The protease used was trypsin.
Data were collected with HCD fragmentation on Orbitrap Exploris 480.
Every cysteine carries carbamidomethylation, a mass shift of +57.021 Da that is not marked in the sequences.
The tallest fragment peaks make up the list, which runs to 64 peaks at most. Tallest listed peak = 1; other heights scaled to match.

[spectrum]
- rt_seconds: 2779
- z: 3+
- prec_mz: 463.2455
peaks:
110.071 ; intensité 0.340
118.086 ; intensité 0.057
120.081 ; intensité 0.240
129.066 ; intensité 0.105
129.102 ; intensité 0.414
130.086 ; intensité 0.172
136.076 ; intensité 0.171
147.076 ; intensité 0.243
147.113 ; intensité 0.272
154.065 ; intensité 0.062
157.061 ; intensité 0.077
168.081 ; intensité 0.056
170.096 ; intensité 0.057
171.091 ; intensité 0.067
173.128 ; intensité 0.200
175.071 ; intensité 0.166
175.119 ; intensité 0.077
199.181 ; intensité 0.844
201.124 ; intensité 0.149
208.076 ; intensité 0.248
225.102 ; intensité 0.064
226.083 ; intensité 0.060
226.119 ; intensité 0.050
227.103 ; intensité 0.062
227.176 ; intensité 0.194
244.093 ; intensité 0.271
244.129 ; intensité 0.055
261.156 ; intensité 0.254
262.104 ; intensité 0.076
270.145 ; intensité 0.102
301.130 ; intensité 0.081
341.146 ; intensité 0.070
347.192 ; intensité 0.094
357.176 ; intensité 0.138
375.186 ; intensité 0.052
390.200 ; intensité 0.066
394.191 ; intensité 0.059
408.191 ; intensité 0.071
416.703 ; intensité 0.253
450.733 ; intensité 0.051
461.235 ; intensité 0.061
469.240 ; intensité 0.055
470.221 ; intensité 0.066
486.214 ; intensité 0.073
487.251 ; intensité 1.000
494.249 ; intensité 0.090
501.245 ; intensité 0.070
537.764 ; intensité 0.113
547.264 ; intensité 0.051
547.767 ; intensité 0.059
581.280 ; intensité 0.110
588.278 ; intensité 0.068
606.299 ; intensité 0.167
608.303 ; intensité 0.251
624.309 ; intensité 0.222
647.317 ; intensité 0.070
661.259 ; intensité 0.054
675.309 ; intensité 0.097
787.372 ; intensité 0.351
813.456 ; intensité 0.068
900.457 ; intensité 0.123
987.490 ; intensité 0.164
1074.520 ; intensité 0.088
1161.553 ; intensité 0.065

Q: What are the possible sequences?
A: ILSSSIYHPENK
Probability correct: 99%

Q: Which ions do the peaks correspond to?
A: 147.113 is y1; 261.156 is y2; 390.200 is y3; 487.251 is y4; 244.129 is y4^2; 624.309 is y5; 787.372 is y6; 394.191 is y6^2; 900.457 is y7; 450.733 is y7^2; 987.490 is y8; 494.249 is y8^2; 1074.520 is y9; 537.764 is y9^2; 1161.553 is y10; 581.280 is y10^2; 227.176 is b2; 129.102 is y1-18; 130.086 is y1-17; 469.240 is y4-18; 470.221 is y4-17; 606.299 is y5-18; 199.181 is a2; 147.076 is int(SS-28); 157.061 is int(SS-18); 173.128 is int(LS-28); 175.071 is int(SS); 201.124 is int(LS); 226.083 is int(EN-18); 227.103 is int(PE); 244.093 is int(EN); 262.104 is int(SSS); 301.130 is int(YH); 341.146 is int(PEN); 375.186 is int(LSSS); 501.245 is int(SIYH); 110.071 is Imm-H; 136.076 is Imm-Y

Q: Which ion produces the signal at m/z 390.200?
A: m/z 390.200: y3, the last 3 residues (ENK), charge 1+.